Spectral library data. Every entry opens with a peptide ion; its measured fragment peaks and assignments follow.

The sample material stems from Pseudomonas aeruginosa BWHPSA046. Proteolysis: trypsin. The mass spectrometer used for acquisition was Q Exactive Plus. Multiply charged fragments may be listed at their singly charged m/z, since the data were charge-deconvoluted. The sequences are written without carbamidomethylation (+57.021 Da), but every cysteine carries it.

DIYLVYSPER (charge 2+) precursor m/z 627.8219
87.056 (0.011)
101.071 (0.013)
102.055 (0.038) (immonium E)
110.072 (0.039)
114.173 (0.012)
116.063 (0.011)
120.081 (0.092)
127.086 (0.034)
129.102 (0.034)
136.076 (0.688) (immonium Y)
141.066 (0.018)
154.320 (0.011)
156.076 (0.018)
175.119 (0.145) (y1)
185.165 (0.028)
201.123 (0.522) (a2)
216.098 (0.022)
226.083 (0.021)
226.117 (0.015)
228.136 (0.020)
229.118 (0.381) (b2)
244.093 (0.061)
249.159 (0.188) (int(IY-CO))
267.866 (0.013)
271.128 (0.041)
277.154 (0.186) (int(IY))
328.186 (0.014)
347.160 (0.083)
367.163 (0.021)
376.223 (0.022) (int(YLV))
384.188 (0.082) (y3-NH3)
385.175 (0.037)
392.181 (0.535) (b3)
401.215 (0.073) (y3)
471.223 (0.021) (y4-NH3)
474.267 (0.012)
477.267 (0.025) (a4)
488.246 (0.272) (y4)
491.253 (0.024)
505.265 (0.129) (b4)
514.213 (0.017)
556.286 (0.025)
557.272 (0.029)
560.279 (0.014)
618.811 (0.038) (precursor-H2O++)
619.301 (0.031)
633.301 (0.020) (y5-H2O)
651.309 (1.000) (y5)
732.367 (0.012) (y6-H2O)
750.376 (0.988) (y6)
764.397 (0.038)
853.312 (0.015)
863.460 (0.491) (y7)
879.430 (0.015)
944.816 (0.014)
1007.468 (0.014)
1026.524 (0.389) (y8)
Chance of being right: 99%

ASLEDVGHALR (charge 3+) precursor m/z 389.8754
83.061 (0.135)
84.045 (0.035) (immonium E-H2O)
86.061 (0.038)
86.097 (0.738) (immonium L/I)
91.058 (0.020)
102.055 (0.088) (immonium E)
110.071 (0.074) (immonium H)
113.071 (0.116)
131.081 (0.339) (a2)
141.065 (0.022) (b2-H2O)
143.118 (0.022)
149.023 (0.168)
149.044 (0.061)
155.118 (0.022)
159.076 (0.244) (b2)
167.034 (0.036)
167.055 (0.238)
167.093 (0.019) (int(GH-CO))
168.056 (0.030)
173.128 (0.553) (int(SL-CO))
175.119 (0.154) (y1)
183.113 (0.033) (int(SL-H2O))
187.107 (0.083)
195.088 (0.032) (int(GH))
199.071 (0.023)
201.123 (0.158) (int(SL))
215.138 (0.181) (int(LE-CO))
217.083 (0.025) (int(ED-CO))
223.063 (0.682)
224.064 (0.194)
225.042 (0.108)
227.022 (0.016)
227.066 (0.030) (int(ED-H2O))
243.133 (0.101) (int(LE))
245.076 (0.132) (int(ED))
248.653 (0.118) (y4++)
281.050 (0.050)
285.008 (0.038)
288.203 (0.079) (y2)
297.082 (0.048)
298.139 (0.021)
299.060 (0.500)
322.188 (0.022) (int(HAL))
326.133 (0.016)
355.066 (0.316)
358.160 (0.153) (int(LED))
359.239 (0.232) (y3)
430.723 (0.019)
445.192 (0.037) (int(SLED))
487.264 (0.020)
496.299 (0.185) (y4)
506.291 (0.018)
520.218 (0.026)
553.319 (1.000) (y5)
591.252 (0.017)
603.358 (0.021)
652.387 (0.618) (y6)
750.388 (0.016) (y7-NH3)
767.413 (0.805) (y7)
878.445 (0.697) (y8-H2O)
896.455 (0.799) (y8)
1009.537 (0.187) (y9)
1078.567 (0.025) (y10-H2O)
1096.570 (0.080) (y10)
Chance of being right: 99%

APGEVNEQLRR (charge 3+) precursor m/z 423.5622
175.119 (0.043) (y1)
183.113 (0.018)
187.144 (0.014)
201.123 (0.027)
204.135 (0.012)
282.146 (0.014)
288.201 (0.021)
345.225 (0.032)
352.691 (0.013)
401.288 (0.031)
415.223 (0.010)
432.250 (0.014)
474.269 (0.039)
545.309 (0.043)
555.360 (0.014)
572.388 (0.024)
616.341 (0.067)
632.319 (0.011)
656.365 (0.011)
673.385 (0.018)
732.422 (0.020)
742.400 (0.030)
803.458 (0.026)
815.449 (0.032) (y6)
914.518 (0.069) (y7)
1043.561 (0.071) (y8)
1065.541 (0.011)
1100.581 (0.741) (y9)
1197.634 (1.000) (y10)
1268.667 (0.023) (precursor)
Chance of being right: 99%

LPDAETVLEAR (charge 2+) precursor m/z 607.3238
127.087 (0.127)
129.102 (0.103)
130.066 (0.036)
136.075 (0.108)
140.811 (0.037)
149.044 (0.064)
167.055 (0.214)
168.095 (0.038)
175.119 (0.170) (y1)
183.149 (0.103) (a2)
186.124 (0.035)
191.050 (0.038)
199.181 (0.043)
213.087 (0.070)
221.085 (0.109)
225.043 (0.416)
227.023 (0.049)
239.095 (0.550)
242.151 (0.043)
246.156 (0.124) (y2)
295.102 (0.132)
299.057 (0.497)
313.118 (0.039)
357.945 (0.042)
359.030 (0.085)
375.197 (0.040) (y3)
413.166 (0.051) (int(PDAE))
488.283 (0.049) (y4)
516.291 (0.098)
541.776 (0.066) (y10-H2O++)
589.296 (0.056)
615.354 (0.192)
647.644 (0.050)
688.401 (0.116) (y6)
728.443 (0.049)
791.365 (0.060)
817.436 (0.048) (y7)
888.486 (0.072) (y8)
937.422 (0.076)
938.442 (0.046)
1003.510 (0.228) (y9)
1100.555 (0.645) (y10)
1101.572 (0.078)
1213.642 (1.000) (precursor)
Chance of being right: 99%

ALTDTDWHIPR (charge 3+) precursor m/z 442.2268
102.056 (0.056)
110.071 (0.181) (immonium H)
114.092 (0.292)
120.081 (0.524)
127.087 (0.297)
129.103 (0.114)
130.065 (0.077)
136.076 (0.176)
143.118 (0.053)
157.133 (1.000) (a2)
158.093 (0.053) (y1-NH3)
159.092 (0.184) (immonium W)
170.060 (0.049)
171.076 (0.063)
173.128 (0.138)
175.119 (0.363) (y1)
177.102 (0.061)
181.097 (0.046)
183.113 (0.073)
183.149 (0.082) (int(IP-CO))
185.128 (0.503) (b2)
189.087 (0.091) (int(TD-CO))
197.128 (0.057)
199.181 (0.103)
211.145 (0.050) (int(IP))
213.123 (0.253)
217.082 (0.216) (int(TD))
219.174 (0.051)
223.170 (0.103)
227.175 (0.172)
239.094 (0.161)
255.145 (0.068) (y2-NH3)
272.171 (0.750) (y2)
274.155 (0.464)
288.203 (0.063)
296.159 (0.075)
302.149 (0.127)
314.170 (0.062)
338.182 (0.147)
346.188 (0.098) (y5-NH3++)
385.254 (0.396) (y3)
427.075 (0.091)
451.266 (0.318)
472.287 (0.430)
522.314 (0.525) (y4)
557.304 (0.224)
561.772 (0.079) (y9-H2O++)
564.351 (0.827)
571.355 (0.214)
656.367 (0.059)
669.266 (0.198)
672.404 (0.677)
708.395 (0.582) (y5)
711.416 (0.237)
743.440 (0.148)
756.292 (0.113)
823.418 (0.183) (y6)
837.318 (0.201)
924.459 (0.119)
924.468 (0.438) (y7)
1039.492 (0.143) (y8)
1039.500 (0.058)
1140.545 (0.463) (y9)
1150.527 (0.172)
Chance of being right: 99%